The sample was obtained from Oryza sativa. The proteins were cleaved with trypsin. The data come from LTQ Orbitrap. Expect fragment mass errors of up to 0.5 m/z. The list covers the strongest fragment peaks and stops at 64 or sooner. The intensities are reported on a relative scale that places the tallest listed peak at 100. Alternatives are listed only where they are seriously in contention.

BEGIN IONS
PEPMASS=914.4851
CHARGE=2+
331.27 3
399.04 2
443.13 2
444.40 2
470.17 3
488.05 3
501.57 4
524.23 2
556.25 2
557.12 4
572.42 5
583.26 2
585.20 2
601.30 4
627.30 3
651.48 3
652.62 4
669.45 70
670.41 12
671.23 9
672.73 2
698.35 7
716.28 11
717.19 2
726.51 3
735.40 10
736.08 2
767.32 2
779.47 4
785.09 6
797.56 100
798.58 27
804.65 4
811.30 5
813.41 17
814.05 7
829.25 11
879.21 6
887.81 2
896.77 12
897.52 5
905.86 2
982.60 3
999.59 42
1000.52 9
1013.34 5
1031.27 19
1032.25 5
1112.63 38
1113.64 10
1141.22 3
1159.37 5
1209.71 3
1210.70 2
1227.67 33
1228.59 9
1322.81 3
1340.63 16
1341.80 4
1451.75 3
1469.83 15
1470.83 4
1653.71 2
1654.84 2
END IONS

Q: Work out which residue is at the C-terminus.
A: That is arginine (R).

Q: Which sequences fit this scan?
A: AMGVELDLSDKPAGLGVR (0.99)

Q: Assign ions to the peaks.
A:
797.56 → y8
669.45 → y7
999.59 → y10
1112.63 → y11
1227.67 → y12
798.58 → y8 iso1
1031.27 → b10
813.41 → y16(2+)
1340.63 → y13
1469.83 → y14
670.41 → y7 iso1
716.28 → b7
829.25 → b8
735.40 → y14(2+)
1113.64 → y11 iso1
1000.52 → y10 iso1
1228.59 → y12 iso1
698.35 → b7-H2O
879.21 → y17(2+)
785.09 → y15(2+)
1159.37 → b11
572.42 → y6
1013.34 → b10-H2O
811.30 → b8-H2O
1032.25 → b10 iso1
1341.80 → y13 iso1
779.47 → y8-H2O
601.30 → b6
1470.83 → y14 iso1
1451.75 → y14-H2O
982.60 → y10-NH3
651.48 → y7-H2O
1209.71 → y12-H2O
1322.81 → y13-H2O
488.05 → b5
470.17 → b5-H2O
717.19 → b7 iso1
1653.71 → b17
1654.84 → b17 iso1
444.40 → y4
583.26 → b6-H2O

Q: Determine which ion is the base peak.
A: The signal at m/z 797.56 is annotated y8: the last 8 residues (KPAGLGVR), charge 1+.

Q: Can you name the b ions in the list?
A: b5, b6, b7, b8, b10, b11 and b17.

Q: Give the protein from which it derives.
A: Peroxiredoxin-2E-1, chloroplastic (PRXIIE-1, Q69TY4), residues 179 to 196; the same sequence is also encoded elsewhere (other genes: 1).